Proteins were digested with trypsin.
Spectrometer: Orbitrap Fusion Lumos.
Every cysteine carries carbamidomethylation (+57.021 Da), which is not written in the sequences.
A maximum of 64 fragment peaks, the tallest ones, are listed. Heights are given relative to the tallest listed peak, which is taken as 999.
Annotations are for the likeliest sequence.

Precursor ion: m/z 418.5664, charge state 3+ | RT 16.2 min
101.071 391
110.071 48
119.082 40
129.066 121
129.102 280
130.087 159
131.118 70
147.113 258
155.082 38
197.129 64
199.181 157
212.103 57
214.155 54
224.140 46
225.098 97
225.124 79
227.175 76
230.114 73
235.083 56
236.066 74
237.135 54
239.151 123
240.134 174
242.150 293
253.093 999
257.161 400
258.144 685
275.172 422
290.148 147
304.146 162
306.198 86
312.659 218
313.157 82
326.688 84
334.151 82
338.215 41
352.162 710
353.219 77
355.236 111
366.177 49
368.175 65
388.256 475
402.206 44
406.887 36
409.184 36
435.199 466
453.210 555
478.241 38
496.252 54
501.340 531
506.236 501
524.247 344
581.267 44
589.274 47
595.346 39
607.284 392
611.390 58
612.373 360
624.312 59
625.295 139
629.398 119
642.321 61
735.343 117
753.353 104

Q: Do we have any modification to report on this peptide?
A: No, there is none to report.

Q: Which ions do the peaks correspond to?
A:
| m/z | ion |
|---|---|
| 147.113 | y1 +K |
| 275.172 | y2 +Q |
| 388.256 | y3 +I |
| 501.340 | y4 +L |
| 629.398 | y5 +Q |
| 253.093 | b2 +DH |
| 352.162 | b3 +V |
| 453.210 | b4 +T |
| 524.247 | b5 +A |
| 625.295 | b6 +T |
| 753.353 | b7 +Q |
| 129.102 | y1-H2O |
| 130.087 | y1-NH3 |
| 257.161 | y2-H2O |
| 258.144 | y2-NH3 |
| 612.373 | y5-NH3 |
| 235.083 | b2-H2O |
| 334.151 | b3-H2O |
| 435.199 | b4-H2O |
| 506.236 | b5-H2O |
| 607.284 | b6-H2O |
| 304.146 | b6-H2O^2 |
| 735.343 | b7-H2O |
| 368.175 | b7-H2O^2 |
| 225.098 | a2 |
| 496.252 | a5 |
| 199.181 | int(LI-CO) |
| 212.103 | int(TQ-H2O) |
| 214.155 | int(QL-CO) |
| 227.175 | int(LI) |
| 230.114 | int(TQ) |
| 237.135 | int(HV) |
| 242.150 | int(QL) |
| 355.236 | int(QLI) |
| 101.071 | immonium Q |
| 110.071 | immonium H |

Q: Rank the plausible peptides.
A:
1. DHVTATQLIQK (prob. 99%)

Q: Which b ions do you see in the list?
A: b2, b3, b4, b5, b6 and b7.

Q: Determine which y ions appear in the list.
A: y1, y2, y3, y4 and y5.